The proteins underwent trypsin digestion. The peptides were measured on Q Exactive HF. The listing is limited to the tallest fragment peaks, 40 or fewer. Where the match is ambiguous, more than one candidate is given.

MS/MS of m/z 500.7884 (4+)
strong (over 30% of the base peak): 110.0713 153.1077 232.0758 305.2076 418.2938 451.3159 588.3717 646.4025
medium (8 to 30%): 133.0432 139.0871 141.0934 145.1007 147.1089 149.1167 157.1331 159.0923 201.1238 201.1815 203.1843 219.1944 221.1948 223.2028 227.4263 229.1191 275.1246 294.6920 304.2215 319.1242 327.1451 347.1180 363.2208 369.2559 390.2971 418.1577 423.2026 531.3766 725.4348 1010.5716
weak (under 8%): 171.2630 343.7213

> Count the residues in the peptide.
A total of 11 residues.

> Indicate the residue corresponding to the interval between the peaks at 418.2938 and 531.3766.
Observed 113.0828, residue mass 113.0841, matched to leucine or isoleucine (L/I).

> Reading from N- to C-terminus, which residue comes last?
K, that is, lysine.

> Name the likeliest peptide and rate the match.
(+304.21)-LLDIAC(+57.02)WVHHK(+304.21), secure, 99%

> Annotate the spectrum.
110.0713 = imm H; 133.0432 = imm C(cam); 159.0923 = imm W; 232.0758 = internal AC(+57.02); 275.1246 = internal HH; 294.6920 = y2 2+; 363.2208 = y3 2+; 390.2971 = a1; 418.2938 = b1; 451.3159 = y1; 531.3766 = b2; 588.3717 = y2; 646.4025 = b3; 725.4348 = y3; 1010.5716 = y5

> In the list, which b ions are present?
b1, b2 and b3.

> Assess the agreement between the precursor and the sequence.
The deviation from the calculated m/z of 500.7895 is -2.1 ppm.

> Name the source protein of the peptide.
Cathepsin D (A0A8C2PAX4), residues 77 to 87; the same sequence is also encoded elsewhere (other genes: 6).